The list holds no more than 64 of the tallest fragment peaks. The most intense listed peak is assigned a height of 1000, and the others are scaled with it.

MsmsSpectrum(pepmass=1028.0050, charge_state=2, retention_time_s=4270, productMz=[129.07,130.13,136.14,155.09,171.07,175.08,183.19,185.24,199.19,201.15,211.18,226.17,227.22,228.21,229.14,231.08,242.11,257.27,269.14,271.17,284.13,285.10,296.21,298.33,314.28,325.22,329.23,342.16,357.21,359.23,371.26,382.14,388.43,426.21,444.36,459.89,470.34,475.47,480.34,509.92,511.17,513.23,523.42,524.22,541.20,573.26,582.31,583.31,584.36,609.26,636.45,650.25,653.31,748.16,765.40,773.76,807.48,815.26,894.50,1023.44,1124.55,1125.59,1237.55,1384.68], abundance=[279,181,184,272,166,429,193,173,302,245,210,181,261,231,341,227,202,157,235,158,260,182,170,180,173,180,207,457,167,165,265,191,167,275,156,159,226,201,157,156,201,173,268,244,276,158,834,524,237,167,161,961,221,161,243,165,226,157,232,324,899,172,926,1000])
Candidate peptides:
  ESLNNLFITEEDYQALR (prob. 0.99)
PTMs: none; Precursor mass error: -0.1 ppm; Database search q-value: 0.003; Source protein: Clathrin heavy chain 1 (CLTC, Q00610); Position in protein: 1465-1481; Observed mass: 2053.995 Da; Residues whose order the peaks leave open: E1-L6, Y13-Q14, A15-L16
Ion assignments: 175.08 y1 | 359.23 y3 | 650.25 y5 | 765.40 y6 | 894.50 y7 | 1023.44 y8 | 1124.55 y9 | 1237.55 y10 | 1384.68 y11 | 271.17 y2-NH3 | 342.16 y3-NH3 | 470.34 y4-NH3 | 199.19 b2-H2O | 426.21 b4-H2O | 541.20 b5-NH3 | 653.31 b6-H2O | 136.14 immonium Y | 1125.59 y9+i

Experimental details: The sample material stems from Homo sapiens. Cells lysed in T-PER with sonication, FASP trypsin digestion, high-pH reversed-phase tip fractionation into six fractions; nanoLC C18 80-min gradient on Orbitrap Fusion Lumos, DDA with HCD and ion-trap MS2. Sample conditions: run type: fraction series; strain: HCCLM3; material: cultured cells; health: hepatocellular carcinoma; medium: DMEM with 10% fetal bovine serum; extract: whole-cell lysate tryptic peptides, high-pH reversed-phase fractionated; fraction: 3. Enzyme used for proteolysis: trypsin. Fragmented using HCD. Low-resolution MS/MS; allow 0.5 m/z on fragment masses.